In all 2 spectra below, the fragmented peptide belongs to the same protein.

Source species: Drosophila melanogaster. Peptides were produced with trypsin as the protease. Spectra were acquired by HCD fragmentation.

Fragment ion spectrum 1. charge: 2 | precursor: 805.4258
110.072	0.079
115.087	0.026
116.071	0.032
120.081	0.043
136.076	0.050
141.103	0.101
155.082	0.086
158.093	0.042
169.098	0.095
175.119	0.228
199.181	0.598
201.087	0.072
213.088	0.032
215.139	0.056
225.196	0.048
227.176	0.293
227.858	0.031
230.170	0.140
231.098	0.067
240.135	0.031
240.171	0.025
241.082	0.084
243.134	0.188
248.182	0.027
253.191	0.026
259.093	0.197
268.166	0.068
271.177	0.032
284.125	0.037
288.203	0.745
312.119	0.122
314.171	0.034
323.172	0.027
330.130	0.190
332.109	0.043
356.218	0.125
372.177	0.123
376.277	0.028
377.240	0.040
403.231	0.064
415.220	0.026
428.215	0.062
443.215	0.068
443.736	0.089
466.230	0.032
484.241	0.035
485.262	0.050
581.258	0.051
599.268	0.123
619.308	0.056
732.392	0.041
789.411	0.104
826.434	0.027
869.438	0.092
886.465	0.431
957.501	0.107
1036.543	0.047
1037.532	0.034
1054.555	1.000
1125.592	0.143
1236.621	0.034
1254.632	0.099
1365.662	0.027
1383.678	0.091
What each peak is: [(141.103, "int(AP-CO)"), (155.082, "int(PG)"), (158.093, "y1-NH3"), (169.098, "int(AP)"), (175.119, "y1"), (199.181, "a2"), (201.087, "int(EA)"), (215.139, "int(IE-CO)"), (227.176, "b2"), (231.098, "int(EE-CO)"), (240.135, "int(APA)"), (241.082, "int(EE-H2O)"), (243.134, "int(IE)"), (259.093, "int(EE)"), (268.166, "int(PGL)"), (271.177, "y2-NH3"), (288.203, "y2"), (312.119, "int(EEA-H2O)"), (323.172, "int(PAPG)"), (330.130, "int(EEA)"), (332.109, "int(SED)"), (356.218, "b3"), (372.177, "int(IEE)"), (403.231, "y3"), (443.215, "int(IEEA)"), (443.736, "y8++"), (484.241, "int(PGLSE)"), (485.262, "b4"), (599.268, "int(PGLSED)"), (619.308, "y5"), (732.392, "y6"), (789.411, "y7"), (869.438, "y8-NH3"), (886.465, "y8"), (957.501, "y9"), (1036.543, "y10-H2O"), (1037.532, "y10-NH3"), (1054.555, "y10"), (1125.592, "y11"), (1236.621, "y12-H2O"), (1254.632, "y12"), (1365.662, "y13-H2O"), (1383.678, "y13")]
Candidates, best first:
  IIEEAPAPGLSEDLR: 0.99

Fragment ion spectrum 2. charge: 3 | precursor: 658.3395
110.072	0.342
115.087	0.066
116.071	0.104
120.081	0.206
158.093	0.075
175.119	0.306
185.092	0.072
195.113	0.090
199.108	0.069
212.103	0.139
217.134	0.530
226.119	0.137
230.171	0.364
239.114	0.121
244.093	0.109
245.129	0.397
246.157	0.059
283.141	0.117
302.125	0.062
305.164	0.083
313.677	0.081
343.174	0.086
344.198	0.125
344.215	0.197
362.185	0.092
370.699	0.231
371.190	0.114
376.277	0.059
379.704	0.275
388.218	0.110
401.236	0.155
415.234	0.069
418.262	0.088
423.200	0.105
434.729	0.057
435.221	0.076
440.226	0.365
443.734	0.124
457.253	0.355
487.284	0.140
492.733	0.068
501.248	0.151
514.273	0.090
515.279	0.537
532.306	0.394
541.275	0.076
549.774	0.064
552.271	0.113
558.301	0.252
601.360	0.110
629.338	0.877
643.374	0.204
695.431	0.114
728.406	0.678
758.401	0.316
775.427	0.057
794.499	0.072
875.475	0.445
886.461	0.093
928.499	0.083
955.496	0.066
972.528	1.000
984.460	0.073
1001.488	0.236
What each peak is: [(120.081, "imm(F)"), (158.093, "y1-NH3"), (175.119, "y1"), (199.108, "int(TP)"), (212.103, "int(PN)"), (217.134, "int(PF-CO)"), (230.171, "tag ion"), (244.093, "int(DQ)"), (245.129, "int(PF)"), (246.157, "y2"), (283.141, "int(PNA)"), (313.677, "b4-NH3++"), (343.174, "y3-NH3"), (344.198, "int(PFV)"), (370.699, "b5-H2O++"), (371.190, "b5-NH3++"), (379.704, "b5++"), (415.234, "int(PFVA)"), (434.729, "b6-H2O++"), (435.221, "b6-NH3++"), (440.226, "y4-NH3"), (443.734, "b6++"), (457.253, "y4"), (492.733, "b7-NH3++"), (501.248, "b7++"), (541.275, "y5-NH3"), (549.774, "b8++"), (558.301, "y5"), (629.338, "y6"), (643.374, "b4"), (728.406, "y7"), (758.401, "b5"), (875.475, "y8"), (886.461, "b6"), (955.496, "y9-NH3"), (972.528, "y9"), (984.460, "b7-NH3"), (1001.488, "b7")]
Candidates, best first:
  NGNK[TMT6plex]DQDPFVATPNAR: 0.99

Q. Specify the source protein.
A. GM14617p (Mccc1, Q9V9T5).

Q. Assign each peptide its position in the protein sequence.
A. IIEEAPAPGLSEDLR (263-277), NGNKDQDPFVATPNAR (504-519).

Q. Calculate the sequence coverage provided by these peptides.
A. Coverage = 31/698 residues = 4%.